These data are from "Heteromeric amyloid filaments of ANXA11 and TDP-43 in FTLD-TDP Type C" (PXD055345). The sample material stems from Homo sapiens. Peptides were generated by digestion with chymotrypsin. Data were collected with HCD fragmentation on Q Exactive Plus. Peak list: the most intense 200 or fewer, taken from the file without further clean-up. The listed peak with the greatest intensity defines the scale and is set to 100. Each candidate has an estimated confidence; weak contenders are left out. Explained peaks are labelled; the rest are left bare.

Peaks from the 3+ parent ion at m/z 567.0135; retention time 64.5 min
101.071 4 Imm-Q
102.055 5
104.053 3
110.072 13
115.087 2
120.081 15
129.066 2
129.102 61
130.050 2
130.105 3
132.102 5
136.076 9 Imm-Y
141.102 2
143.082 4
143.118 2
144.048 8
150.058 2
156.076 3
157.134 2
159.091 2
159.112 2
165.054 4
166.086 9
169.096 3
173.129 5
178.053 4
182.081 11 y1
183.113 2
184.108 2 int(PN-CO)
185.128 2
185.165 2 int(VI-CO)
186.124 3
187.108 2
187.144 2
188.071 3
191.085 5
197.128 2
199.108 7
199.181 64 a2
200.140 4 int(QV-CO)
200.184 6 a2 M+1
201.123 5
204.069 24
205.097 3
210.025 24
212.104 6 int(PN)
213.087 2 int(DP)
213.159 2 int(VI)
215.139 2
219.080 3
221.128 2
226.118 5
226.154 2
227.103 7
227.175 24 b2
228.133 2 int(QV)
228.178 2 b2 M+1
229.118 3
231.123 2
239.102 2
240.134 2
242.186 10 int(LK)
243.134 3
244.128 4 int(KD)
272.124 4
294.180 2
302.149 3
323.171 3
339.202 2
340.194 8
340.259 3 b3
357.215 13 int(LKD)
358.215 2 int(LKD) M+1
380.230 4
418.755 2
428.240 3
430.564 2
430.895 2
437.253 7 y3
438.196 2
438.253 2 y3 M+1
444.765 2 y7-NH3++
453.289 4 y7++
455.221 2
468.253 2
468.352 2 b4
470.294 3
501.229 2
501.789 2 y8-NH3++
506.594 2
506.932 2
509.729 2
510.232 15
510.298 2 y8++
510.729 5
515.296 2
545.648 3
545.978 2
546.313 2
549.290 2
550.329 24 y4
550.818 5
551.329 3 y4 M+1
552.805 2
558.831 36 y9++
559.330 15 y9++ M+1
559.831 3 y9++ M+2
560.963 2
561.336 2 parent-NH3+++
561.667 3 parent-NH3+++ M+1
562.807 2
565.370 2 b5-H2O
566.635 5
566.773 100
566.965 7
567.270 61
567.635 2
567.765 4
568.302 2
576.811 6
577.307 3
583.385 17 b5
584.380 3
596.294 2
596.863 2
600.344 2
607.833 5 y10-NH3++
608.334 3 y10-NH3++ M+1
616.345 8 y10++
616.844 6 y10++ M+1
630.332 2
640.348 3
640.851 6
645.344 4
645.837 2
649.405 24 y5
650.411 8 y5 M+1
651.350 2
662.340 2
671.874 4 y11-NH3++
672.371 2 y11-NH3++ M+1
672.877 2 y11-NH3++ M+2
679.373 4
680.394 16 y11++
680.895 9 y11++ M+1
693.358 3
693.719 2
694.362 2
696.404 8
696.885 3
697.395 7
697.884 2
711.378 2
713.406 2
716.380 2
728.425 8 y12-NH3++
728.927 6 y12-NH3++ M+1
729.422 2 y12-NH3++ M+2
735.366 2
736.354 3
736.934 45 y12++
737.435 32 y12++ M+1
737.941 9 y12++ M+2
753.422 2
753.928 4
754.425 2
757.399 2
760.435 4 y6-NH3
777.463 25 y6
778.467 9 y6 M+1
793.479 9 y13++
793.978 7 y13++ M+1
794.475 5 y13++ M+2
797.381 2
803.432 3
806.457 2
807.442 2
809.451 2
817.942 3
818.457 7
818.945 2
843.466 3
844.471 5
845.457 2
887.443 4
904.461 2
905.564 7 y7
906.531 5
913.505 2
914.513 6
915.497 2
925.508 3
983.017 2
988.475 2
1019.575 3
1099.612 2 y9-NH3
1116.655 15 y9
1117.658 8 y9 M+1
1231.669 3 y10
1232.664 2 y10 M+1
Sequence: LILKDPNKQVIRVY
P(correct): 99%
Mods: none
Chemical formula: C79H135N21O20
Calculated mass: 1698.0192 Da
Precursor error: -0.3 ppm
Bond coverage: 12 of 13
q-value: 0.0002
Source protein: Eukaryotic translation initiation factor 3 subunit D (EIF3D, O15371)
Position in protein: 507-520
Taxon: Homo sapiens
Observed mass: 1698.019 Da
Residues whose order the peaks leave open: R12-V13